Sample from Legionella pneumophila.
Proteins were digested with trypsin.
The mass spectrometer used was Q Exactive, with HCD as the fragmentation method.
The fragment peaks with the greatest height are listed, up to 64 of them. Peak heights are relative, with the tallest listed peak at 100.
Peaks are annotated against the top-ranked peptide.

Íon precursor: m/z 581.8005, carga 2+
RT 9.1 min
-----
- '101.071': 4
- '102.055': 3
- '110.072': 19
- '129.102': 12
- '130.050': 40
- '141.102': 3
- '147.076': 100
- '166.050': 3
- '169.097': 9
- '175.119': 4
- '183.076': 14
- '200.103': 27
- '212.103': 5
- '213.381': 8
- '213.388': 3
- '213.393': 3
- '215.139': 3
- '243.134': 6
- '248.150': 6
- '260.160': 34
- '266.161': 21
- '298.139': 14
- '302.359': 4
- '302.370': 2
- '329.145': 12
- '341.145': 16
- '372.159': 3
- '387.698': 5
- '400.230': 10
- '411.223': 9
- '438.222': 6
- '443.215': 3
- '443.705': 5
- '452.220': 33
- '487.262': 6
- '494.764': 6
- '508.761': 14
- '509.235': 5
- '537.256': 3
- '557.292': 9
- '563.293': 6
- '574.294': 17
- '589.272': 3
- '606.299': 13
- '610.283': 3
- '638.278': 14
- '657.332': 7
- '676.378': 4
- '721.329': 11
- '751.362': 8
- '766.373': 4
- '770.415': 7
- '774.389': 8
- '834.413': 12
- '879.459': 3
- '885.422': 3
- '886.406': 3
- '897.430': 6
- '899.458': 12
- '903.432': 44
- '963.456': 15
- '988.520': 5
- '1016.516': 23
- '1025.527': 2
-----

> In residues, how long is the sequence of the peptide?
10 residues in total.

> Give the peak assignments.
147.08 y1, 260.16 y2, 557.29 y5, 897.43 y8, 1025.53 y9, 266.16 b2, 606.30 b5, 774.39 b7, 387.70 b7++, 903.43 b8, 452.22 b8++, 1016.52 b9, 508.76 b9++, 130.05 y1-NH3, 243.13 y2-NH3, 443.22 y4-NH3, 248.15 b2-H2O, 589.27 b5-NH3, 885.42 b8-H2O, 886.41 b8-NH3, 443.71 b8-NH3++, 988.52 a9, 141.10 int. PA-CO, 169.10 int. PA, 212.10 int. PN, 298.14 int. EPA, 341.15 int. PNE, 411.22 int. PAEI, 509.24 int. PNEPA, 638.28 int. PNEPAE, 101.07 imm(Q), 102.06 imm(E), 110.07 imm(H)

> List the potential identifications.
HKPNEPAEIQ - good, 90%

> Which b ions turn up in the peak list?
b2, b5, b7, b8 and b9.